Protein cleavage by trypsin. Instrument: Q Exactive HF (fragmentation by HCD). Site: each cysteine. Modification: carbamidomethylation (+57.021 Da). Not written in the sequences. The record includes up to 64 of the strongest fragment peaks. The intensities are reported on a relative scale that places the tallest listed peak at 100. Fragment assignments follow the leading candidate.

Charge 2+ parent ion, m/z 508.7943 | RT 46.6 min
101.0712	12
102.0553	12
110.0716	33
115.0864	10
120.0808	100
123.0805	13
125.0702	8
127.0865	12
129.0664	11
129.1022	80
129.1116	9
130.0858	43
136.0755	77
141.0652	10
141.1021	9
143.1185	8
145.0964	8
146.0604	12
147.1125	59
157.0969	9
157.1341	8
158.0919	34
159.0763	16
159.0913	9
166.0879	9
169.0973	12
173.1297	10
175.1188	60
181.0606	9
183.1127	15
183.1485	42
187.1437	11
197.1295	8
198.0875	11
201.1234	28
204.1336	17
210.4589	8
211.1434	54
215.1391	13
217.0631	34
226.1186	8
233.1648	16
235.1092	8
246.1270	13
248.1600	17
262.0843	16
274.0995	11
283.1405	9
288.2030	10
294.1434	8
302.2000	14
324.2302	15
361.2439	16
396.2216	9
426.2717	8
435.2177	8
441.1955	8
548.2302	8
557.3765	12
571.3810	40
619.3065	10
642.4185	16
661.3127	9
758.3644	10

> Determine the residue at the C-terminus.
K, that is, lysine.

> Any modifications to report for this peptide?
Yes, the peptide is modified: oxidation on M1.

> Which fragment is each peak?
y_1 147.1125 | y_2 248.1600 | y_3 361.2439 | y_5 571.3810 | y_6 642.4185 | b_2 262.0843 | y_1-H2O 129.1022 | y_1-NH3 130.0858 | y_8-H2O^2 426.2717 | b_2-CH4SO 198.0875

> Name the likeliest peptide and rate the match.
M(ox)NLAPLLTK
Match confidence: near certain
Next best: none close

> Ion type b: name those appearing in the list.
b2.